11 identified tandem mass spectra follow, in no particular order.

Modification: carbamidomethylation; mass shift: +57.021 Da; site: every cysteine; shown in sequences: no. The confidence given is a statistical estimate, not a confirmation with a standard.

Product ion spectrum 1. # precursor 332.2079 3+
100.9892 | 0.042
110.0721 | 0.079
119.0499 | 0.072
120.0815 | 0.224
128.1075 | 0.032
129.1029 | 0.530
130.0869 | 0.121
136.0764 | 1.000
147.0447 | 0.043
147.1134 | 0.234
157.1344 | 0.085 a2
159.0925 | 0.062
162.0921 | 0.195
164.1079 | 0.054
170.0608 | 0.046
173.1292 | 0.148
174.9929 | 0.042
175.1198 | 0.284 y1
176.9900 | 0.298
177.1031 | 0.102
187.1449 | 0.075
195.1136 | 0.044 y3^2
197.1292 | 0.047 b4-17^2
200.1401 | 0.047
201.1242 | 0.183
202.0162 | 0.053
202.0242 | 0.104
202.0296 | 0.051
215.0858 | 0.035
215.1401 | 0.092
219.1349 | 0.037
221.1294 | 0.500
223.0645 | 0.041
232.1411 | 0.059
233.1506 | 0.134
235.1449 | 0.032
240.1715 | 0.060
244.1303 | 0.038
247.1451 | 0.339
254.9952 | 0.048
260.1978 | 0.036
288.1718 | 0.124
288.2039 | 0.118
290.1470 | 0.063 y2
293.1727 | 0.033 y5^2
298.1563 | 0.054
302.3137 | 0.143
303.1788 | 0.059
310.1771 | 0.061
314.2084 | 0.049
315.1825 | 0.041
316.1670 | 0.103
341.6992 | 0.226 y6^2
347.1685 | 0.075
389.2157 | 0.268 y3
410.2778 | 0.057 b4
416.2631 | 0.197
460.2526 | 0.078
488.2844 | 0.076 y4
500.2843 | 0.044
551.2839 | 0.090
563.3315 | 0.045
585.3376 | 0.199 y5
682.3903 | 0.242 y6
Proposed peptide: LAKPPVVDR (confident)
Formula: C45H79N13O12
Organism: Bos taurus
Order not fixed by the main ion series: L1-K3

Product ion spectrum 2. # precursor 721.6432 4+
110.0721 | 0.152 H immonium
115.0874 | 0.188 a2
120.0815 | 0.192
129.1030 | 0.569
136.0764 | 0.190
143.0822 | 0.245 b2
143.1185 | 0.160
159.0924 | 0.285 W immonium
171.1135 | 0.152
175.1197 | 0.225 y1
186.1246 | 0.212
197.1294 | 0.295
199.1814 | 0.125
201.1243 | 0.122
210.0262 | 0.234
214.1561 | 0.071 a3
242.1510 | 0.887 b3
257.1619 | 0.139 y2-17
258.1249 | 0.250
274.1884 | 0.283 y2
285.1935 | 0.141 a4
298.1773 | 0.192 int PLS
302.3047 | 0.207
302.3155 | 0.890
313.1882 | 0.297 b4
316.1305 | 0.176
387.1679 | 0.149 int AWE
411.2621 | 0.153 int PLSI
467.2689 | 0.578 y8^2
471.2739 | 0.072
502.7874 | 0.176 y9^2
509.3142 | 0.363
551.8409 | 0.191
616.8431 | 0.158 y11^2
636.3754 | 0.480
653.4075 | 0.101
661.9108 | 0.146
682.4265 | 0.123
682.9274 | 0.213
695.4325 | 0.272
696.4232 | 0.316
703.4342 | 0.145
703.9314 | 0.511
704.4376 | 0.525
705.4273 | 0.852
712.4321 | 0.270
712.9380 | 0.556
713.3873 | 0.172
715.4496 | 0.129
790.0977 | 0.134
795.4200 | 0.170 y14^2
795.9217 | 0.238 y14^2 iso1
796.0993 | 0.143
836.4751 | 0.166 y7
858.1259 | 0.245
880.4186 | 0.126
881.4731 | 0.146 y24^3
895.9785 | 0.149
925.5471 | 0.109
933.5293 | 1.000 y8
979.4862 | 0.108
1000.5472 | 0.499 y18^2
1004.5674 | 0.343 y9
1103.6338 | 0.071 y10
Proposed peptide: AAVAWEAGKPLSIEEVEVAPPKAHEVR (fairly confident)
Formula: C130H207N35O39
Organism: Bos taurus
Order not fixed by the main ion series: W5-K9, P10-I13, E14-V16, P21-E25

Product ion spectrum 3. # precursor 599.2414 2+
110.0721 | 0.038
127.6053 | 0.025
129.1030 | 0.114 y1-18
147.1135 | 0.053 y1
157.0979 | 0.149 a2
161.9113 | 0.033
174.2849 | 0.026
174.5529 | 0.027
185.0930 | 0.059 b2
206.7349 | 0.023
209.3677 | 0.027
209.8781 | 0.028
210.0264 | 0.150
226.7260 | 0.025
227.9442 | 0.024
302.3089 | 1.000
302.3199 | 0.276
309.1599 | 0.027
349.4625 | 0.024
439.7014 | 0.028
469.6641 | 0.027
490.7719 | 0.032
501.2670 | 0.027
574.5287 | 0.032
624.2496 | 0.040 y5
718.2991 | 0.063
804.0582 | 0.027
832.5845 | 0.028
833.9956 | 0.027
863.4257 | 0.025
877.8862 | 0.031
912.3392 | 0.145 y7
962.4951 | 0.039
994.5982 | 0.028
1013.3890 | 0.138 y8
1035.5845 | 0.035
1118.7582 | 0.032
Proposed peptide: SPTCQMCGEK (fairly confident)
Formula: C45H76N14O18S3
Organism: Bos taurus
Order not fixed by the main ion series: S1-P2, C4-Q5, M6-E9

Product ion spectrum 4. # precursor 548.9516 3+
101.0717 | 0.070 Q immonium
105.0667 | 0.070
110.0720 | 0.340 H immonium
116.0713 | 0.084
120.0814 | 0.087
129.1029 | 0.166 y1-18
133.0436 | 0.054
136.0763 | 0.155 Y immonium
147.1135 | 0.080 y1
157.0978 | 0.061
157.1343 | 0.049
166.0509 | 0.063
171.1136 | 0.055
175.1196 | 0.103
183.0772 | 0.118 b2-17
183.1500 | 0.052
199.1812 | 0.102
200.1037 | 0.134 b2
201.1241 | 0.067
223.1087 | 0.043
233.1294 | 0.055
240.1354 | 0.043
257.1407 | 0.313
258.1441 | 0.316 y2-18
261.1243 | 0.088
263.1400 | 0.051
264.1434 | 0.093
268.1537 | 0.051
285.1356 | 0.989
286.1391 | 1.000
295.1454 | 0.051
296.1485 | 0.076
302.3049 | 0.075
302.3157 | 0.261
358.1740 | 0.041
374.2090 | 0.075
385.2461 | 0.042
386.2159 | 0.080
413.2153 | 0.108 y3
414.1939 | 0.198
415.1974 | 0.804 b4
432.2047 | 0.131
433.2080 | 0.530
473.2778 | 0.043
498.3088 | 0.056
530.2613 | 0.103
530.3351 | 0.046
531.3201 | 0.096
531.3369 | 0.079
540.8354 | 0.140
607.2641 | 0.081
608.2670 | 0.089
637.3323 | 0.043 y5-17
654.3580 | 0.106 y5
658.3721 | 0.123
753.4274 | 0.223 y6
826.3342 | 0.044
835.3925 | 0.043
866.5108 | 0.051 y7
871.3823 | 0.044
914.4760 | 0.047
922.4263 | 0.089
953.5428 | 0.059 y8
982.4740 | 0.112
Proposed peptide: AQQSYNSIVQIHEK (confident)
Formula: C71H113N21O24
Organism: Bos taurus
Order not fixed by the main ion series: A1-Q2, Q3-S4, Y5-N6, Q10-I11, H12-E13

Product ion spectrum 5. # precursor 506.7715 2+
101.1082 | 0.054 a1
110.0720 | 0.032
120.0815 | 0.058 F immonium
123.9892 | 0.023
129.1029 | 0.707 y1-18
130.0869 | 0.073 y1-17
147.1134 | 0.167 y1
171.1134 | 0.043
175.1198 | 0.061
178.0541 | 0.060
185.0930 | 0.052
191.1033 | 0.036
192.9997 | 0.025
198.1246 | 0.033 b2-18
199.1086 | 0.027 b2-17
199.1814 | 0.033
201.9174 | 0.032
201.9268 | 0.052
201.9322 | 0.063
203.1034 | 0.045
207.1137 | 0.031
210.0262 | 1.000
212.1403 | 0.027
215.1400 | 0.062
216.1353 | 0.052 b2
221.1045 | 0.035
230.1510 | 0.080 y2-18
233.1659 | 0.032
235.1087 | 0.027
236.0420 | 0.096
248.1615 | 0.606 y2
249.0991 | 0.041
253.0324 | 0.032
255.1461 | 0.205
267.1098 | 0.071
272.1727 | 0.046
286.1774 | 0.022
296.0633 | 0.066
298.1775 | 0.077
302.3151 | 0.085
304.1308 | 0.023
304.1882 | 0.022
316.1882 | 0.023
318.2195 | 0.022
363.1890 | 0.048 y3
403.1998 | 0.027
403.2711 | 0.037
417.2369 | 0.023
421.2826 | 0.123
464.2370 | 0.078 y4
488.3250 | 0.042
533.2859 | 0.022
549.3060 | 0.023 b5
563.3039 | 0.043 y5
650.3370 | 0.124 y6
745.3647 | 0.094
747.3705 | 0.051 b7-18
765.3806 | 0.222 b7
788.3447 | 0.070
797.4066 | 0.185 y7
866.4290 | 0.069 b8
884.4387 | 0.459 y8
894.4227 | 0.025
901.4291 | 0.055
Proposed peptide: KSFSVTDTK (confident)
Formula: C44H73N11O16
Organism: Bos taurus
Order not fixed by the main ion series: none

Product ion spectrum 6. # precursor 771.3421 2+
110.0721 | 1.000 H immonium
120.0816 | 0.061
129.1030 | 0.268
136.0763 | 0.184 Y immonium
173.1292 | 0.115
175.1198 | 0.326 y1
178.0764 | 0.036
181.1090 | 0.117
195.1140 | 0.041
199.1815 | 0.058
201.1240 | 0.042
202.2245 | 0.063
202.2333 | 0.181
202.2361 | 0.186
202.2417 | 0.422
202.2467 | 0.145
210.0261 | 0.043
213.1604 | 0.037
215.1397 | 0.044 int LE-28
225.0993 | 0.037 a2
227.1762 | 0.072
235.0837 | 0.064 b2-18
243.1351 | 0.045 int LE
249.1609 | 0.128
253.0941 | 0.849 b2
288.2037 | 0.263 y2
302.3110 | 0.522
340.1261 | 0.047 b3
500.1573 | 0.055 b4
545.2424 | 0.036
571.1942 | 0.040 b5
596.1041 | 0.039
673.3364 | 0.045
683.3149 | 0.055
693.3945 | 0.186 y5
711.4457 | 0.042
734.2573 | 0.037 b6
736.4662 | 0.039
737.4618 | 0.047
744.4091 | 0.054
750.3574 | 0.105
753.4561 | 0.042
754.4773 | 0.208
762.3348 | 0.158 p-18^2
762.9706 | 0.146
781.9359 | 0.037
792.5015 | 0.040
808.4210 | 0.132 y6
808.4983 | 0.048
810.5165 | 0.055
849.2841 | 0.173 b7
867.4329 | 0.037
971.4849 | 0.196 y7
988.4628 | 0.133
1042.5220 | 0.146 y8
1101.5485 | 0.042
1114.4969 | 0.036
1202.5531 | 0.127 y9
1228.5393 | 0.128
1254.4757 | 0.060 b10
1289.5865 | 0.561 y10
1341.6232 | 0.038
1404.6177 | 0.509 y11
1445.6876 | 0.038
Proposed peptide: HDSCAYDYLEIR (confident)
Formula: C66H96N18O23S
Organism: Bos taurus
Order not fixed by the main ion series: Y8-E10

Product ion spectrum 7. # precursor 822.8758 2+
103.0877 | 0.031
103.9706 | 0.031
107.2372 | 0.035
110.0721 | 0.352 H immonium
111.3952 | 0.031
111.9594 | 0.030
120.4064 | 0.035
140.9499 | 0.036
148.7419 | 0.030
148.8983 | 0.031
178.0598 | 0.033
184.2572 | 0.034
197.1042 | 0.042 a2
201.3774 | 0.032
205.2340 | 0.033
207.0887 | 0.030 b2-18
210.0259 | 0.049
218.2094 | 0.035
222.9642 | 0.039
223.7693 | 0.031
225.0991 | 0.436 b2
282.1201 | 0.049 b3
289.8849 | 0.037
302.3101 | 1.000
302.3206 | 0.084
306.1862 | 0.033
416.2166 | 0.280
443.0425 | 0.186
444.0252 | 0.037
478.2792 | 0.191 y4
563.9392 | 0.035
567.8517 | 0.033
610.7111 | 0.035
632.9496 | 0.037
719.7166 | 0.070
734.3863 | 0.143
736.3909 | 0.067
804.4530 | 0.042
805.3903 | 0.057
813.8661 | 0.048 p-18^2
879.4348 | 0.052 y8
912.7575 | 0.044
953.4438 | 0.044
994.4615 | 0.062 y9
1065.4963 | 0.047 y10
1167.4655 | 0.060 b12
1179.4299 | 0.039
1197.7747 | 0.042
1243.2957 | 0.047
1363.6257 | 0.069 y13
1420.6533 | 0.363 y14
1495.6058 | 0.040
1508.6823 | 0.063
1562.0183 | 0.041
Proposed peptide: HSGPNSADTANDGFVR (fairly confident)
Formula: C67H101N23O26
Organism: Bos taurus
Order not fixed by the main ion series: H1-S2, P4-S6, T9-D12, G13-R16

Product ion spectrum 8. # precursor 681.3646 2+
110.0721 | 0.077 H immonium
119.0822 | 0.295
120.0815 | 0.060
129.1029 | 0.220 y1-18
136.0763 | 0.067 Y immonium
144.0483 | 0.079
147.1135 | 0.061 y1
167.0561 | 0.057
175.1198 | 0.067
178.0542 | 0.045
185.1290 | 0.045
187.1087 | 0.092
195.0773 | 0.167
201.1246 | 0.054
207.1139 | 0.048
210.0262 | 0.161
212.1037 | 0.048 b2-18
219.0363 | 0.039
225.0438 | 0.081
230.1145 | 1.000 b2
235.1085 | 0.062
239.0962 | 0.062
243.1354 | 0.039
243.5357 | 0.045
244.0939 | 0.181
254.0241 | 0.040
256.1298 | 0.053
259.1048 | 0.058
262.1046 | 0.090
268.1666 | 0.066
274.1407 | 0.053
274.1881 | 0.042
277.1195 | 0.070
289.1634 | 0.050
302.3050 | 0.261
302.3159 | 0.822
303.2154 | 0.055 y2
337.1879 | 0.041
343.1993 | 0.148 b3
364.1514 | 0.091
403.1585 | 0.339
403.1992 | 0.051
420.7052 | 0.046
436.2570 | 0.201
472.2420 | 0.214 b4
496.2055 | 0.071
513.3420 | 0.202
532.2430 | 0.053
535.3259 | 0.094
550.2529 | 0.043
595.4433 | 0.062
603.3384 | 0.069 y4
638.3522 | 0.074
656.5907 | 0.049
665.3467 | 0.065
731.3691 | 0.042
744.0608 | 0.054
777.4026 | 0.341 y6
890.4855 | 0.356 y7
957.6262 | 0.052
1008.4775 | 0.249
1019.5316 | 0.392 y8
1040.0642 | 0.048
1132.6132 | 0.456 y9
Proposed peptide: TQLELSSYHRK (confident)
Formula: C59H96N18O19
Order not fixed by the main ion series: T1-Q2, Y8-H9

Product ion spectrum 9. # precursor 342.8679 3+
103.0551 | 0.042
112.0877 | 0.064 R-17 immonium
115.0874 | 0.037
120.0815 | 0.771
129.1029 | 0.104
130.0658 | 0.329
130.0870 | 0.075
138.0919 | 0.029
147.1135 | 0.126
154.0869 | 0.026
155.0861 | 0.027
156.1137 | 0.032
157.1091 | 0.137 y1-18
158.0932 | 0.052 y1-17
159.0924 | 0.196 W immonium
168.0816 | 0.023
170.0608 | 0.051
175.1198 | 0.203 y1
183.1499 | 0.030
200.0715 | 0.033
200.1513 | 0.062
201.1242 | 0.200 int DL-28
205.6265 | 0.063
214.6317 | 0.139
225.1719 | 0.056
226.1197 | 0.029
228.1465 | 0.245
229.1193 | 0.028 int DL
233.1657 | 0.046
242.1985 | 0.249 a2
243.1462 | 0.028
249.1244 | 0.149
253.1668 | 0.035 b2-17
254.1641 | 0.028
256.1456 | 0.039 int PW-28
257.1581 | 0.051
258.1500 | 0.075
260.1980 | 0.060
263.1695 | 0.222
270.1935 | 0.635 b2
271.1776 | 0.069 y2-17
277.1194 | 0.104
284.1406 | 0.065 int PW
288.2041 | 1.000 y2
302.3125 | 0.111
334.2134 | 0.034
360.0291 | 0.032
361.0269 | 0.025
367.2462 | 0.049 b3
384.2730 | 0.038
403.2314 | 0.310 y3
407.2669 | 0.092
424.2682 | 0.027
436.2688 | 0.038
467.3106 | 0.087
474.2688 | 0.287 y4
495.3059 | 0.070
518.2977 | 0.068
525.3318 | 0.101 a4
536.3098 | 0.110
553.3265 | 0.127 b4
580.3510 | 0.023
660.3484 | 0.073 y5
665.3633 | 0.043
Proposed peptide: RIPWADLR (confident)
Formula: C47H75N15O11
Organism: Bos taurus
Order not fixed by the main ion series: R1-I2

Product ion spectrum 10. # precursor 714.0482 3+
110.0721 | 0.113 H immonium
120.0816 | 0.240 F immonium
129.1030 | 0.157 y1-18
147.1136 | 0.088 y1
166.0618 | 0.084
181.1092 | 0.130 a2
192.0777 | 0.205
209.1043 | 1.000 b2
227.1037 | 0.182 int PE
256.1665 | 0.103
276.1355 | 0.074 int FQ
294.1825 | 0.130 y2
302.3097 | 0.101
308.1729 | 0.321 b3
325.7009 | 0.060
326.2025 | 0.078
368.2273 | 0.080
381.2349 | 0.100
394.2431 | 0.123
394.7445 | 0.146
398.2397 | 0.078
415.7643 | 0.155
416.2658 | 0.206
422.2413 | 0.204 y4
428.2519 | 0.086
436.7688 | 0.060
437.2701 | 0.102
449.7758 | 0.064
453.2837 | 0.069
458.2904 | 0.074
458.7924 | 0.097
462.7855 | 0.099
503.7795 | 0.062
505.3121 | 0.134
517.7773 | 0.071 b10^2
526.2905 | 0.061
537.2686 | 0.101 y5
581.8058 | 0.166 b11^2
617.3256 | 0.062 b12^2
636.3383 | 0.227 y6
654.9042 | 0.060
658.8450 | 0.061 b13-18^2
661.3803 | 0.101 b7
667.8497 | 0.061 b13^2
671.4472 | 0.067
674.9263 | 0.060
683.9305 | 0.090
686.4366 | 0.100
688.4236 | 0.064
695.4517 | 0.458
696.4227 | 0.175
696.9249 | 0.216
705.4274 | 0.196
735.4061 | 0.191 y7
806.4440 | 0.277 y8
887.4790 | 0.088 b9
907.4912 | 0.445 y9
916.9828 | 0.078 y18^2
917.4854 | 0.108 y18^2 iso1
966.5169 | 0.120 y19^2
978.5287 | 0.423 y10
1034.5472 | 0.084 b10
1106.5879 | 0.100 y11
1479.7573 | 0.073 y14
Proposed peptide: AHVGKPAPEFQATAVVDGAFK (confident)
Formula: C98H150N26O28
Organism: Bos taurus
Order not fixed by the main ion series: A1-H2, G4-A7, P8-E9, G18-A19

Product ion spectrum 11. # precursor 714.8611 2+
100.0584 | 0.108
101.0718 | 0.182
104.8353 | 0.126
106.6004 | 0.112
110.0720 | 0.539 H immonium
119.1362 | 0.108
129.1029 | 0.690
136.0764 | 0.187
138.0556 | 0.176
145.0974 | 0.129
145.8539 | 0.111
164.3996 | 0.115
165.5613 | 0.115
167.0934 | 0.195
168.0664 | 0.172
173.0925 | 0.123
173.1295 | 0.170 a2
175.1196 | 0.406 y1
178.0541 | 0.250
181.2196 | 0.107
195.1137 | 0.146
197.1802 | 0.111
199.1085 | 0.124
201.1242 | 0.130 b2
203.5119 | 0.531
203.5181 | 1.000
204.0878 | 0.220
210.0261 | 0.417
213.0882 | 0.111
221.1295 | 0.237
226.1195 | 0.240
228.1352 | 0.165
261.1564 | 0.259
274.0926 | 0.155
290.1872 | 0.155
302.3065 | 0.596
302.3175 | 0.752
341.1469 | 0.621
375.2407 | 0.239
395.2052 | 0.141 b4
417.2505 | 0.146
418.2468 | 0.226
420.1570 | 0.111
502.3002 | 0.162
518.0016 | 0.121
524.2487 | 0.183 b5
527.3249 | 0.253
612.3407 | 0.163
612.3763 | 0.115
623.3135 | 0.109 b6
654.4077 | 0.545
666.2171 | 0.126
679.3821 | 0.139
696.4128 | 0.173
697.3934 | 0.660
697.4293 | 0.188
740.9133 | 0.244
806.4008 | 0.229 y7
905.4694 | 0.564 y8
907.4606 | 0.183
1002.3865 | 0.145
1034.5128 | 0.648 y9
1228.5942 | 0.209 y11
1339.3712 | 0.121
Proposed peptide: SLGHEVNELTSSR (fairly confident)
Formula: C58H97N19O23
Organism: Bos taurus
Order not fixed by the main ion series: S1-L2, G3-H4, N7-S12

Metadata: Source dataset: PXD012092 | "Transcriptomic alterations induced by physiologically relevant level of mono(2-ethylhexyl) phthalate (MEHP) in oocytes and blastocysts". The sample analysed here came from Bos taurus. The proteins were cleaved with trypsin. The mass spectrometer was Q Exactive.